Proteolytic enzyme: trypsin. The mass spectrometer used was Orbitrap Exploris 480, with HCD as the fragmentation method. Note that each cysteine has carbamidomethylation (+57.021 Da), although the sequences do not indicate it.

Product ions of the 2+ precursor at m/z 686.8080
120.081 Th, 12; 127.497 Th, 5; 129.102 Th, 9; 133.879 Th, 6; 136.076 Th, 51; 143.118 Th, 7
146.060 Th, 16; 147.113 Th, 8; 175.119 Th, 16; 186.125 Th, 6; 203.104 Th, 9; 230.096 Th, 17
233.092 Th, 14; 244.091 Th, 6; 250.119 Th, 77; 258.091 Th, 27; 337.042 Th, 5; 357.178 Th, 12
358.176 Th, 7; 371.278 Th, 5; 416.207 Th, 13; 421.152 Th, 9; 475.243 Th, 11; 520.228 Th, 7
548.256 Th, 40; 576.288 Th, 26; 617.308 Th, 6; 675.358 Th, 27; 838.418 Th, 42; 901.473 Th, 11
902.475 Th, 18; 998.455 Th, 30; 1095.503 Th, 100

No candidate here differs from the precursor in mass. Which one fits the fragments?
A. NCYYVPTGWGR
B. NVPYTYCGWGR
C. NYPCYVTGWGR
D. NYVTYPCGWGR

C (NYPCYVTGWGR). The b and y ions that match come to 3 for A, 2 for B, 8 for C and 4 for D.

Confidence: very high
Labelled peaks:
136.076 → immonium Y
175.119 → y1
230.096 → internal-PC-28
250.119 → a2
258.091 → internal-PC
421.152 → internal-YPC
475.243 → y4
548.256 → y9^2
576.288 → y5
675.358 → y6
838.418 → y7
998.455 → y8
1095.503 → y9